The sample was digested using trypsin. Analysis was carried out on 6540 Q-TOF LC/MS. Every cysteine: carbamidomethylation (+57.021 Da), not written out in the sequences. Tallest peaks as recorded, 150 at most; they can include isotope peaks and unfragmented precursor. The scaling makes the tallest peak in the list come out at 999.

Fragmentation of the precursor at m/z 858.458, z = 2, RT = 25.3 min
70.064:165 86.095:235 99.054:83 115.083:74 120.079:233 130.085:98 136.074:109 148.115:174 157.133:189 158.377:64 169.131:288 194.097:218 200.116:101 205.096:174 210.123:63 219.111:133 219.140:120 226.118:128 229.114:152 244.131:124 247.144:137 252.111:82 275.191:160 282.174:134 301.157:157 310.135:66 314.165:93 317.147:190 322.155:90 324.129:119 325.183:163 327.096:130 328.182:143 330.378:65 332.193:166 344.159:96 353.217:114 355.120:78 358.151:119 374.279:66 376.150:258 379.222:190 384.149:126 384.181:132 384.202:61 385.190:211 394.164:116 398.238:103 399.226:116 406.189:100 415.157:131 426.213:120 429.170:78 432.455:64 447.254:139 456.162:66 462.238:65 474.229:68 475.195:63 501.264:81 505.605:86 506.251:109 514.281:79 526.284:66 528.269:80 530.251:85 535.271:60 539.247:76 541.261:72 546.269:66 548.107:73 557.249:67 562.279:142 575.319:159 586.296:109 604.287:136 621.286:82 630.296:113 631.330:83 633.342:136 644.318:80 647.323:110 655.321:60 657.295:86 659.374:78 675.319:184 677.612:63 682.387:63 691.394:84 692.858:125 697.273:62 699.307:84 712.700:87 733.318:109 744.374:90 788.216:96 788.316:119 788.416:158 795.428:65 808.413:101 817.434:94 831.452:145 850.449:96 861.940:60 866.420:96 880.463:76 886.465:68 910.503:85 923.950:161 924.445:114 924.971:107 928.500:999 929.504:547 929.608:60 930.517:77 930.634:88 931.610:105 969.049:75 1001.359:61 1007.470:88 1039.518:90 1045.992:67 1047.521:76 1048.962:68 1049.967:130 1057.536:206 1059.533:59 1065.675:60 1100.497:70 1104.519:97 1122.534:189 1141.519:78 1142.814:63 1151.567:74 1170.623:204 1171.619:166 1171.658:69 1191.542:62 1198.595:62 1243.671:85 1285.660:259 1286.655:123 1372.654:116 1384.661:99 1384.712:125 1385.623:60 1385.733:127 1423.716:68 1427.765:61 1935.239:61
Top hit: ALFVDLEPTVIDEVR, firm
Modifications: none
Chemical formula: C78H126N18O25
Residues the ladder does not order: A1-F3, T9-V10, I11-R15
What each peak is:
631.330,y5
831.452,y7
928.500,y8
1057.536,y9
1170.623,y10
1285.660,y11
1384.712,y12
692.858,y12^2+
332.193,b3
659.374,b6
788.416,b7
910.503,y8-H2O
1039.518,y9-H2O
528.269,b5-H2O
157.133,a2
328.182,internal VDL
526.284,internal PTVID
655.321,internal PTVIDE
70.064,immonium P
86.095,immonium L/I
120.079,immonium F
929.504,y8 13C
1171.619,y10 13C
1286.655,y11 13C